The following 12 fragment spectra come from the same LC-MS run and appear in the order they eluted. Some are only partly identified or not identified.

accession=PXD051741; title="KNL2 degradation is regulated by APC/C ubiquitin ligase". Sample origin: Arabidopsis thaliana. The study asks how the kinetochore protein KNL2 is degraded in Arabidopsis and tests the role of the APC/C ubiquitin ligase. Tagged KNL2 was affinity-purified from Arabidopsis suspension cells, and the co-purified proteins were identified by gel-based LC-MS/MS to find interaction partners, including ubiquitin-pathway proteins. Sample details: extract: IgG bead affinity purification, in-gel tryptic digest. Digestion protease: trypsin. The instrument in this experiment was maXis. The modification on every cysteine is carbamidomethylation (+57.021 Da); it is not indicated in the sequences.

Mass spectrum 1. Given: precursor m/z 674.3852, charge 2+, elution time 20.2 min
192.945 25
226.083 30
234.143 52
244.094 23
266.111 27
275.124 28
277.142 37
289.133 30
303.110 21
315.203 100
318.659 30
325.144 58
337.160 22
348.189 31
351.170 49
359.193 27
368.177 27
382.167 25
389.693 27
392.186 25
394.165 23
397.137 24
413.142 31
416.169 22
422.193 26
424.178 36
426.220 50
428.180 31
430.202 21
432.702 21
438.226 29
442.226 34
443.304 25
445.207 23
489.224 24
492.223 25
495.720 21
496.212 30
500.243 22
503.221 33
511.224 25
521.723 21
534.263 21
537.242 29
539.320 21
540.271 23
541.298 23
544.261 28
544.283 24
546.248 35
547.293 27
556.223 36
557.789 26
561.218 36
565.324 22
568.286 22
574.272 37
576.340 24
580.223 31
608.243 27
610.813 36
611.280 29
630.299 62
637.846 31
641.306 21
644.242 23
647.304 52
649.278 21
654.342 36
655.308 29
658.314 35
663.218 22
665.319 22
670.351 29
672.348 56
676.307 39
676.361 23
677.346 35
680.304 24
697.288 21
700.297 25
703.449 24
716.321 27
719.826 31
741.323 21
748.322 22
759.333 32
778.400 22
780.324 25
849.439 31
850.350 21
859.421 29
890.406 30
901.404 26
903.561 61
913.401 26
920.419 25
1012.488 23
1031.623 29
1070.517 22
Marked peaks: 315.203 y3+; 443.304 y4+; 703.449 y6+; 903.561 y8+; 1031.623 y9+; 445.207 b4+; 546.248 b5+; 428.180 b4-NH3+
Candidate peptides:
  TTNQTVFLKPAK (55%)
Neutral mass: 1346.756 Da

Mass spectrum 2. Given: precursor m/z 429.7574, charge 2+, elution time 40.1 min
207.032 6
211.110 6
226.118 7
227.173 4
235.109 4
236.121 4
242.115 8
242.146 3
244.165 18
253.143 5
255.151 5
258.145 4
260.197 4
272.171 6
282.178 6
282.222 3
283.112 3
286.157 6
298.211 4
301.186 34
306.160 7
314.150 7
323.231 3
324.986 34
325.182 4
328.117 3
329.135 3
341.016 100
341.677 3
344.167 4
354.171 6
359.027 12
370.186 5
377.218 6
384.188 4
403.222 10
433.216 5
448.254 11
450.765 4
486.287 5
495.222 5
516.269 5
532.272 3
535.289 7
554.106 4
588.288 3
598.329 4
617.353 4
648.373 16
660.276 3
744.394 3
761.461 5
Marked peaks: 244.165 y2+; 301.186 y3+; 448.254 y4+; 535.289 y5+; 648.373 y6+; 761.461 y7+
Candidate peptides:
  PLLSFGPK (99%)
Precursor mass error: -1.0 ppm
Intensity explained: 21%
Neutral mass: 857.500 Da

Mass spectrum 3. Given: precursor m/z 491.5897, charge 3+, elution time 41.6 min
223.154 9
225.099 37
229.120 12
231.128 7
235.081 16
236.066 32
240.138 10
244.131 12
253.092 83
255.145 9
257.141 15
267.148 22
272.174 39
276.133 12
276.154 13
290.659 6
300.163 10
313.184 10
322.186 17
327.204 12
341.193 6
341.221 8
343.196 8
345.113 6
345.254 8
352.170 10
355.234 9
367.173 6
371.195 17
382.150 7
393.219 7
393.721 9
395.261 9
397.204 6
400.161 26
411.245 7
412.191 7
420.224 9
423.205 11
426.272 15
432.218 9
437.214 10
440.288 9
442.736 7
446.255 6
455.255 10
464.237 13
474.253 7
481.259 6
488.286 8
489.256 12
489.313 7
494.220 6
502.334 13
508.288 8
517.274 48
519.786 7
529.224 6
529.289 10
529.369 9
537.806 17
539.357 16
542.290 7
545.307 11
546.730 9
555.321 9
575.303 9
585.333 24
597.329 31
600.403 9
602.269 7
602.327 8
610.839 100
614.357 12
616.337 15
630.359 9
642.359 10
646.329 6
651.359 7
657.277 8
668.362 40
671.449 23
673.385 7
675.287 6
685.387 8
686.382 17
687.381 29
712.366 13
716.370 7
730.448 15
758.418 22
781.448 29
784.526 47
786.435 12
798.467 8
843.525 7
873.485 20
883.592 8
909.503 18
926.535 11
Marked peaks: 272.174 y2+; 614.357 y4+; 685.387 y5+; 343.196 y5++; 798.467 y6+; 926.535 y7+; 610.839 y9++; 253.092 b2+; 400.161 b3+; 675.287 b5+; 255.145 y2-NH3+; 411.245 y3-NH3+; 597.329 y4-NH3+; 668.362 y5-NH3+; 781.448 y6-NH3+; 909.503 y7-NH3+; 455.255 y7-NH3++; 602.327 y9-NH3++; 235.081 b2-H2O+; 382.150 b3-H2O+; 529.224 b4-H2O+; 657.277 b5-H2O+; 225.099 a2+; 313.184 internal QLA; 423.205 internal FFQ
Candidate peptides:
  DHFFQLAWRPR (99%)
Precursor mass error: -0.0 ppm
Intensity explained: 38%
Neutral mass: 1471.747 Da

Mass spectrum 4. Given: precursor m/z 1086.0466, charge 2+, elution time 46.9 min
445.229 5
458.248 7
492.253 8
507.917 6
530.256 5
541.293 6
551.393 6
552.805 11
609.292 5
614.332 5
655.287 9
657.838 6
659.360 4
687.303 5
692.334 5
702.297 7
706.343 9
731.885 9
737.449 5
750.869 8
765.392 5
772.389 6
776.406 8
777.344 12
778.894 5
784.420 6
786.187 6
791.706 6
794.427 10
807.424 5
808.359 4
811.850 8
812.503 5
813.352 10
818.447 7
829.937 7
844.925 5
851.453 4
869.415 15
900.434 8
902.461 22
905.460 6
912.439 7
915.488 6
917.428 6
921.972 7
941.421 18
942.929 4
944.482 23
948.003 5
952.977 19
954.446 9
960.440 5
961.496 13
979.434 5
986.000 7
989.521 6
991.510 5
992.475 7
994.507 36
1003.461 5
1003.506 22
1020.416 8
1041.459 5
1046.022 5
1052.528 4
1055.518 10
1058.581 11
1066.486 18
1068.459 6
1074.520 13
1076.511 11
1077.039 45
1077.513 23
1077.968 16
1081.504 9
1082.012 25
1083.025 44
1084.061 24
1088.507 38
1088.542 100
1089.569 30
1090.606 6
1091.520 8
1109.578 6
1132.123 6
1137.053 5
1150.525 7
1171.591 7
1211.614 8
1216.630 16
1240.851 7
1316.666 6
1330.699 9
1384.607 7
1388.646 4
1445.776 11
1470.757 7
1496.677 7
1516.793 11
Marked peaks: 655.287 y6+; 813.352 y8+; 941.421 y9+; 551.393 b5+; 737.449 b7+; 1058.581 b10+; 1445.776 b14+; 1516.793 b15+; 794.427 b16++; 902.461 b18++; 952.977 b19++; 1003.506 b20++; 944.482 b19-NH3++; 994.507 b20-H2O++; 1077.039 p-H2O++; 1077.513 p-NH3++
Candidate peptides:
  KPVILADGTYATQSAASETTF (98%)
Precursor mass error: -0.3 ppm
Intensity explained: 26%
Neutral mass: 2170.079 Da

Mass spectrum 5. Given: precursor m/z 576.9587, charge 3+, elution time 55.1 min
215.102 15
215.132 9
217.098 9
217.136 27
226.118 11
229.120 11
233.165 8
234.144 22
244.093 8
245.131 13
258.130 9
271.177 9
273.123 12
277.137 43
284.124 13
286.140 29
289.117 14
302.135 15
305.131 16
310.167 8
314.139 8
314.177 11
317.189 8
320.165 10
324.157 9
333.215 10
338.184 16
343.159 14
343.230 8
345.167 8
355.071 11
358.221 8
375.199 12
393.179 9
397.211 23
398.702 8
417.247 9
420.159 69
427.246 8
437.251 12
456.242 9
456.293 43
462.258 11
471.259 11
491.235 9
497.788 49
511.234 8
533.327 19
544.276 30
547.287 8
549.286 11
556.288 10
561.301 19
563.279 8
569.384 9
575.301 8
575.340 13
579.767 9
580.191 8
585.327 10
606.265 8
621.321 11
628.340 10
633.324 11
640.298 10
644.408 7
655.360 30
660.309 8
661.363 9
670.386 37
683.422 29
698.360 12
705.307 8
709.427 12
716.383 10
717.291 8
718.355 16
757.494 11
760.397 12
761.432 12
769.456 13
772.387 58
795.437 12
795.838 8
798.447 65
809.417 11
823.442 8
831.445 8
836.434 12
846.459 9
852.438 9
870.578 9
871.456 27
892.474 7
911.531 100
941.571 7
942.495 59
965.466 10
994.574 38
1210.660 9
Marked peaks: 234.144 y2+; 333.215 y3+; 533.327 y5+; 670.386 y6+; 769.456 y7+; 994.574 y9+; 497.788 y9++; 1210.660 y11+; 655.360 y12++; 305.131 b2+; 420.159 b3+; 606.265 b5+; 717.291 b6-H2O+; 277.137 a2+; 284.124 internal DVS-H2O; 302.135 internal DVS; 338.184 internal HSI; 437.251 internal VHSI
Candidate peptides:
  [Delta:H(2)C(2)]-MFDVSEPQVHSIVSK (85%)
Precursor mass error: -0.6 ppm
Intensity explained: 26%
Neutral mass: 1727.854 Da

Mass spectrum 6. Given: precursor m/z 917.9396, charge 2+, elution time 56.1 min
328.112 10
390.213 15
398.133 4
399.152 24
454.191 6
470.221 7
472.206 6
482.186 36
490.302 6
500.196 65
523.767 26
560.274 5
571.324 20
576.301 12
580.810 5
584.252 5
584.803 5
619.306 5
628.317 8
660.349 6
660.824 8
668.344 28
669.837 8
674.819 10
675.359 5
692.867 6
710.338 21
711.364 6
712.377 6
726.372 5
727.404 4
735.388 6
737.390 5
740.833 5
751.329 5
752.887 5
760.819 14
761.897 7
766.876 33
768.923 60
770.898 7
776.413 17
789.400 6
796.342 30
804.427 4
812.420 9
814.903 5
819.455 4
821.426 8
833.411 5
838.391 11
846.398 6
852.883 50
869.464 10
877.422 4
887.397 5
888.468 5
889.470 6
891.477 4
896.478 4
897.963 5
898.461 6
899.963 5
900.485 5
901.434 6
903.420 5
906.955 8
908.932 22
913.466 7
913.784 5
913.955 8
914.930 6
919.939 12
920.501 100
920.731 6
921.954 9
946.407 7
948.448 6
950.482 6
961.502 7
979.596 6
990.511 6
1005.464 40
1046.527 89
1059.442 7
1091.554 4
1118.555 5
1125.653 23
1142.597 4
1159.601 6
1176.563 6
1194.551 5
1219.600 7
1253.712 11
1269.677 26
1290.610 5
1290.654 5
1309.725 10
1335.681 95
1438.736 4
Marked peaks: 576.301 y5+; 675.359 y6+; 776.413 y7+; 990.511 y9+; 1091.554 y10+; 1335.681 y12+; 668.344 y12++; 328.112 b3+; 399.152 b4+; 500.196 b5+; 1059.442 b10+; 482.186 b5-H2O+; 472.206 a5+; 908.932 p-H2O++; 560.274 internal PFTDV
Candidate peptides:
  [Delta:H(2)C(2)]-EGDATPFTDVTVDNISK (90%)
Precursor mass error: +0.8 ppm
Intensity explained: 26%
Neutral mass: 1833.865 Da

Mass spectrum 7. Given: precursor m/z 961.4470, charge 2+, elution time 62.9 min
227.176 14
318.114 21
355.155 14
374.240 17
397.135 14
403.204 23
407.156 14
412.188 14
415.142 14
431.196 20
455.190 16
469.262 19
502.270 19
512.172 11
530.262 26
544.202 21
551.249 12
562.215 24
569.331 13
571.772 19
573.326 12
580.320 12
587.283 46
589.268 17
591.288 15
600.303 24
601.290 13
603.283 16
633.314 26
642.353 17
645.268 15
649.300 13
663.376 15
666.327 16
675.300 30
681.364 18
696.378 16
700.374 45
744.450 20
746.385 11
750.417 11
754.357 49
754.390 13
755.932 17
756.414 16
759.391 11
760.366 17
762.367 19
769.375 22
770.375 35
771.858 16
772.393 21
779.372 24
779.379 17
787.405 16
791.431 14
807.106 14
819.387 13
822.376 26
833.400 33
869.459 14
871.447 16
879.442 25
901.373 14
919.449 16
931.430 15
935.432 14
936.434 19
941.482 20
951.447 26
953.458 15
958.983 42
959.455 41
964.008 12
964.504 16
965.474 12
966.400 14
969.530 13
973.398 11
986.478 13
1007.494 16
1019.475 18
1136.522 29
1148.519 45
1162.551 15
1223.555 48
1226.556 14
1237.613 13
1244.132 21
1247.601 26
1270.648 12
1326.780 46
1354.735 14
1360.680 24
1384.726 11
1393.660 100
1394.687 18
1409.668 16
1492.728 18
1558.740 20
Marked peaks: 374.240 y4+; 833.400 y8+; 1019.475 y9+; 1148.519 y10+; 1247.601 y11+; 1360.680 y12+; 754.390 y13++; 415.142 b4+; 562.215 b5+; 675.300 b6+; 397.135 b4-H2O+; 544.202 b5-H2O+
Candidate peptides:
  [Delta:H(2)C(2)]-DGESFIVEWNESEGAVK (35%)
Neutral mass: 1920.879 Da

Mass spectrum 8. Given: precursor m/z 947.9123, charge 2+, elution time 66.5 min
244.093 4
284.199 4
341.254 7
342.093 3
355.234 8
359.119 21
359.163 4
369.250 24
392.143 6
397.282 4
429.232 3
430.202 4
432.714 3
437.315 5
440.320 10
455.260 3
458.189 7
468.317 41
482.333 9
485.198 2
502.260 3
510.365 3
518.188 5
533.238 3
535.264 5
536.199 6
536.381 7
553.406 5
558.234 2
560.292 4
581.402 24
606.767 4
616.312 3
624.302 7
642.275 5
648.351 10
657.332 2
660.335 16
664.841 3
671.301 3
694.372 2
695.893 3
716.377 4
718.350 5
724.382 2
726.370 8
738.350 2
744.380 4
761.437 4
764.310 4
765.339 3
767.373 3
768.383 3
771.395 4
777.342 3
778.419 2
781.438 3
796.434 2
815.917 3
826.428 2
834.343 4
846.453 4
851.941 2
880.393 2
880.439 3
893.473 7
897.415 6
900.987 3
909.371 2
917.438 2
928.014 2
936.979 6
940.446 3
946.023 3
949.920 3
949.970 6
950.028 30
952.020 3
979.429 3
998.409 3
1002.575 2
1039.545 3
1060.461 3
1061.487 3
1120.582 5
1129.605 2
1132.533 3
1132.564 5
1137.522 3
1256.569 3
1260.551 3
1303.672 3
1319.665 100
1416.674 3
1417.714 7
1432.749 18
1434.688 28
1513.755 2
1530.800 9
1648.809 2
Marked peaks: 624.302 y5+; 897.415 y8+; 1060.461 y9+; 1260.551 y11+; 1416.674 y13+; 392.143 b3+; 536.199 b5+; 764.310 b7+; 998.409 b9+; 880.393 y8-NH3+; 671.301 y12-H2O++; 518.188 b5-H2O+
Candidate peptides:
  [Acetyl]-AYDSGVEAYMAAFDQSK (40%)
Neutral mass: 1893.810 Da

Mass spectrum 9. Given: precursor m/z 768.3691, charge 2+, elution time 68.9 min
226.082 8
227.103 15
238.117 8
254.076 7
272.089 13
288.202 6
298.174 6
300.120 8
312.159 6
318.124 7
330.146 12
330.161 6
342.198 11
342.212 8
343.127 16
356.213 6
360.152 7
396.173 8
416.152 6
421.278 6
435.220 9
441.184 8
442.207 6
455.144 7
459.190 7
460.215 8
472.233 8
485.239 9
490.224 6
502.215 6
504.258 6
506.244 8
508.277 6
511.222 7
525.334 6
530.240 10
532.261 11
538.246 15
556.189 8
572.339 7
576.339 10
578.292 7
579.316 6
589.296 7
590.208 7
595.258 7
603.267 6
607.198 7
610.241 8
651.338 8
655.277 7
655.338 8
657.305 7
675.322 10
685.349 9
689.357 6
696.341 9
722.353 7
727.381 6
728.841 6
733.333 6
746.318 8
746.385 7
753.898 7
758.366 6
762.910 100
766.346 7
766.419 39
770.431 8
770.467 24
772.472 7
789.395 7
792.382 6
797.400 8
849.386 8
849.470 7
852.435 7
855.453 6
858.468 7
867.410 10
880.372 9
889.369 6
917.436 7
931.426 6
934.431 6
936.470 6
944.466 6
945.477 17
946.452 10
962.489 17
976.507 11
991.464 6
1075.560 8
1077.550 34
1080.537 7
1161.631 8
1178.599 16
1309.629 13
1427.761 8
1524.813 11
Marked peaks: 504.258 y4+; 651.338 y5+; 867.410 y7+; 1077.550 y9+; 1178.599 y10+; 1309.629 y11+; 227.103 b2+; 459.190 b4+; 849.386 y7-H2O+; 962.489 y8-H2O+; 441.184 b4-H2O+; 330.146 a3+
Candidate peptides:
  [Delta:H(2)C(2)]-EAMTPLSEFEDKL (85%)
Precursor mass error: +0.7 ppm
Intensity explained: 16%
Neutral mass: 1534.724 Da

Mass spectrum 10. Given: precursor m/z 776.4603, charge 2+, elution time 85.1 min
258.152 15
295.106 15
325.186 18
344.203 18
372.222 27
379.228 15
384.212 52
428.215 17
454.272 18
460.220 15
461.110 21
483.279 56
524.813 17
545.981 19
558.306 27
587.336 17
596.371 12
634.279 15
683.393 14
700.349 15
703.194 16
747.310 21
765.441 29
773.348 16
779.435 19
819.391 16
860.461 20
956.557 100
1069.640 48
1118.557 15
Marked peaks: 372.222 y4+; 956.557 y9+; 1069.640 y10+; 384.212 b3+; 483.279 b4+; 596.371 b5+; 325.186 internal PQV
Candidate peptides:
  [Acetyl]-LLDVIPQVIFPAGK (40%)
Neutral mass: 1550.906 Da

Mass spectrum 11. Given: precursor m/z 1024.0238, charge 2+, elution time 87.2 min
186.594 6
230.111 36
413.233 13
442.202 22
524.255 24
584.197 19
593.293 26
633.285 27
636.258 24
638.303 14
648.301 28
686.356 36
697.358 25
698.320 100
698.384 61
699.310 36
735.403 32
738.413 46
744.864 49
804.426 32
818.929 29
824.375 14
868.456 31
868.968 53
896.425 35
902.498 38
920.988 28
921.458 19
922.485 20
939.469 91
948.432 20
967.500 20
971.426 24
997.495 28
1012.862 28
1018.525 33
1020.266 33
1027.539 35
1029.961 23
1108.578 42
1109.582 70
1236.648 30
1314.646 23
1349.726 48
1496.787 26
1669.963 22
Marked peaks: 698.320 y7+; 1108.578 y11+; 939.469 b9+; 1236.648 b12+; 1349.726 b13+; 1496.787 b14+; 921.458 b9-H2O+; 1018.525 b10-H2O+
Candidate peptides:
  LPDSDIGQIPTVIFGTVSGM (50%)
Neutral mass: 2046.033 Da

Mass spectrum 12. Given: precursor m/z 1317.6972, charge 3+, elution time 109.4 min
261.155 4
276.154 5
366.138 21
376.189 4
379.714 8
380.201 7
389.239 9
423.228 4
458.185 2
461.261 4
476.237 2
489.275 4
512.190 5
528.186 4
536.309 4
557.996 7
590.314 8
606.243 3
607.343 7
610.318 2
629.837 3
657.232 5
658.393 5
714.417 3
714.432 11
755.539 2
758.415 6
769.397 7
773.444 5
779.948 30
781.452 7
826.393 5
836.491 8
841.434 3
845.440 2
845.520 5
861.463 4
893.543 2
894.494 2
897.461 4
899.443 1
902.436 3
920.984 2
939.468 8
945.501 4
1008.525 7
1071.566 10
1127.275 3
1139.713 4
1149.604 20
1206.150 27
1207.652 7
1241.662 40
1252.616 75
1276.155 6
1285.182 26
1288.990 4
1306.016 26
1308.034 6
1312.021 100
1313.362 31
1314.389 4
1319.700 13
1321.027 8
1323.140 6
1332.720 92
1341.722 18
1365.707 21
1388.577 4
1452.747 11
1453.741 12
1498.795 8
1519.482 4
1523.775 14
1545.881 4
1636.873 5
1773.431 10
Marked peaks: 276.154 y2+; 389.239 y3+; 536.309 y4+; 607.343 y5+; 1252.616 y10+; 1365.707 y11+; 1452.747 y12+; 1523.775 y13+; 1636.873 y14+; 826.393 b8+; 939.468 b9+; 590.314 y5-NH3+; 1332.720 b13-NH3+; 1453.741 y12+ M+1
Candidate peptides:
  LPDSDIGQIPTVIFGTVSGM[Oxidation]IGVIASLPQEQYAFLEK via the M+1 peak (90%)
Intensity explained: 31%
Neutral mass: 3950.070 Da (M+1 peak)